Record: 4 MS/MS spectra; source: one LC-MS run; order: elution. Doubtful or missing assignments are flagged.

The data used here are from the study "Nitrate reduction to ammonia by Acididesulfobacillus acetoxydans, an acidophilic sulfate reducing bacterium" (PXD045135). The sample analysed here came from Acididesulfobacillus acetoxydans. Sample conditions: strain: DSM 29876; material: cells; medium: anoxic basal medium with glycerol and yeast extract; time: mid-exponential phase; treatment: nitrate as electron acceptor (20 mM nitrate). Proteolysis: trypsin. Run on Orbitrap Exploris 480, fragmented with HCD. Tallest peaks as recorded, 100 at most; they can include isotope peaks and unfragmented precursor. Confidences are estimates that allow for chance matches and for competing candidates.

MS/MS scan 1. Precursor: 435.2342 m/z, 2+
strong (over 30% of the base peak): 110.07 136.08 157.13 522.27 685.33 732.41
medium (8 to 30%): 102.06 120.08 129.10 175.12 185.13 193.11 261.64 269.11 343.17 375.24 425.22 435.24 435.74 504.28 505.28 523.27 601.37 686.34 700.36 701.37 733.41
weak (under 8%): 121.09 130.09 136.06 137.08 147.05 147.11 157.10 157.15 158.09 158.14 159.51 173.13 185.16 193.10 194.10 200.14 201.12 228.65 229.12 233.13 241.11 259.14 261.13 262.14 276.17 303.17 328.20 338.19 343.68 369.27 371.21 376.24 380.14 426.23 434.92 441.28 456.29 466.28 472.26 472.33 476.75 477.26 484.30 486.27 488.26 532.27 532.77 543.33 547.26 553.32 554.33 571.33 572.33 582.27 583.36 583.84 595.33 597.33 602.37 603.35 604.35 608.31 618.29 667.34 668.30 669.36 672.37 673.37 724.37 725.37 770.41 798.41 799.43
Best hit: AIYPSYR, 0.95
Explained intensity: 49%
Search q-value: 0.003
Species: Acididesulfobacillus acetoxydans
Neutral mass: 868.454 Da
What each peak is: y1+ (175.12), y2+ (338.19), y3+ (425.22), y4+ (522.27), y4++ (261.64), y5+ (685.33), y5++ (343.17), y6+ (798.41), b2+ (185.13), y1-NH3+ (158.09), y5-NH3+ (668.30), a2+ (157.13), p-H2O++ (426.23), int YP-CO (233.13), int YP (261.13), immonium Y (136.08), immonium Y M+1 (137.08), a2+ M+1 (158.14), y5++ M+1 (343.68), y4+ M+1 (523.27), y5+ M+1 (686.34)
Probably co-isolated: VRDLSEVEVTR, 3+, precursor 434.91. Ions: y2+ (276.17), b3+ (371.21), y4+ (504.28), y5+ (603.35), b6+ (700.36)

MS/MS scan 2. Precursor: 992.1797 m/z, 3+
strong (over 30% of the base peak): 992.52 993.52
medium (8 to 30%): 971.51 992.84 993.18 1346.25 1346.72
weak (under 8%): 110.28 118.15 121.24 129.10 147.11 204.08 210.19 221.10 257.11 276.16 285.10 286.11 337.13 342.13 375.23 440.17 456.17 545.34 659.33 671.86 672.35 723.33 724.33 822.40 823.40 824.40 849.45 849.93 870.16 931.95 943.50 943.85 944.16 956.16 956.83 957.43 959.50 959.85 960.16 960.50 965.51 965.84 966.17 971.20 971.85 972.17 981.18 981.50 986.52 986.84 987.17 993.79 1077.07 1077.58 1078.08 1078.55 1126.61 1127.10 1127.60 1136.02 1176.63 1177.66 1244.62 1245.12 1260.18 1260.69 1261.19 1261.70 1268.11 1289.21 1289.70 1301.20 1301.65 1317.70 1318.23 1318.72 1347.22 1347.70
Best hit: M(+15.99)HGGGPAVVPGRPIPEEYVNENLGLVEK, 0.90
Explained intensity: 14%
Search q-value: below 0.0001
Species: Acididesulfobacillus acetoxydans
Neutral mass: 2973.517 Da
What each peak is: y1+ (147.11), y2+ (276.16), y3+ (375.23), y5+ (545.34), y19++ (1077.07), y20++ (1126.61), y23++ (1260.18), b2+ (285.10), b3+ (342.13), b5+ (456.17), b8+ (723.33), b9+ (822.40), b14++ (671.86), y1-H2O+ (129.10), b2-CH4SO+ (221.10), b8-CH4SO+ (659.33), a2+ (257.11), p-NH3+++ (986.52), b2+ M+1 (286.11), b8+ M+1 (724.33), b9+ M+1 (823.40), y19++ M+1 (1077.58), y19++ M+2 (1078.08)

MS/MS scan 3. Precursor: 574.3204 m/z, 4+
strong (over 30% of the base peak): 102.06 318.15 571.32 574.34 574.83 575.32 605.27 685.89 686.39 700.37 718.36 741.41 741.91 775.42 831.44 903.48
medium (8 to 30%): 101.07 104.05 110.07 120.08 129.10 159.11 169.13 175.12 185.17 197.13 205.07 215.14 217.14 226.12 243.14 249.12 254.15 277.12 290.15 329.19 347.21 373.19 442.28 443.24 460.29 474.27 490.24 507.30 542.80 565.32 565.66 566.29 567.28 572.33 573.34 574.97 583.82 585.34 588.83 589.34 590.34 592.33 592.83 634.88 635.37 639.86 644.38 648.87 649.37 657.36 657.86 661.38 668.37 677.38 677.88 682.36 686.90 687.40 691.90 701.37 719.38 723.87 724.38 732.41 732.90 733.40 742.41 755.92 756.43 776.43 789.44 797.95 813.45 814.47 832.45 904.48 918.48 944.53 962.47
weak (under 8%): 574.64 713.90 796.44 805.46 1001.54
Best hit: unknown
Neutral mass: 2293.252 Da

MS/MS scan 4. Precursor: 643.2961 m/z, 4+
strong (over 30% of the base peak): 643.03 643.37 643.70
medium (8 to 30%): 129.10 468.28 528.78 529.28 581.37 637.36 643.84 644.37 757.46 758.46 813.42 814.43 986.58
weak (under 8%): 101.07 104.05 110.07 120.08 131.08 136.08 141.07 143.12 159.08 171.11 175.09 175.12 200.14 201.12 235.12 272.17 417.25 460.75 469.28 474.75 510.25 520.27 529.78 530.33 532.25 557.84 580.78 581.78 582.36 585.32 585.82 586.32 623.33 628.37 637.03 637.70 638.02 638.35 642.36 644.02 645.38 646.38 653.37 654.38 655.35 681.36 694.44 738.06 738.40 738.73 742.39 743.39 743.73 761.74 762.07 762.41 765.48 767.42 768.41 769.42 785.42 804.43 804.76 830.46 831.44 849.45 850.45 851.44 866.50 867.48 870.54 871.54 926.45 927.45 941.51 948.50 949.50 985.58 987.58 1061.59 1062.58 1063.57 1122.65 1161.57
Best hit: unidentified
Neutral mass: 2569.155 Da
Part of the spectrum fits: AAIRNESAKDLLNLLER, 3+, precursor 642.70. Ions: y1+ (175.12), y3+ (417.25), y4+ (530.33), y5+ (644.37), b6+ (655.35), y6+ (757.46), b8+ (813.42), y7+ (870.54), b9+ (941.51)